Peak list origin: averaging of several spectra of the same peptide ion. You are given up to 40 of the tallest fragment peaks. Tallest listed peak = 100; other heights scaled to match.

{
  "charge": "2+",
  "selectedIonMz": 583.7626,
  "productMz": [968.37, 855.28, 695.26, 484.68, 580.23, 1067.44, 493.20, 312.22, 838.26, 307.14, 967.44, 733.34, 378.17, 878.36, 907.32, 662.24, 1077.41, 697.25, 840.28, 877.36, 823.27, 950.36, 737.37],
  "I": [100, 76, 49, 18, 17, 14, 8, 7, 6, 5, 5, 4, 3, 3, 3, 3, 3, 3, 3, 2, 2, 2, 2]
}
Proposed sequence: VVLC[+57.0215]DSDAC[+57.0215]K
Posterior probability: 99%
Modifications: carbamidomethylation on C4 and carbamidomethylation on C9 | Formula: C46H79N13O18S2 | Cleavages seen: 8 of 9 | Residues the ladder does not order: C9-K10
Interpreted peaks: y2 307.14 | b3 312.22 | y3 378.17 | y8++ 484.68 | y4 493.20 | y5 580.23 | y6 695.26 | y7-NH3 838.26 | y7 855.28 | y8-H2O 950.36 | y8 968.37 | y9 1067.44

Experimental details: Species sampled: Zea mays. Acquired with CID fragmentation.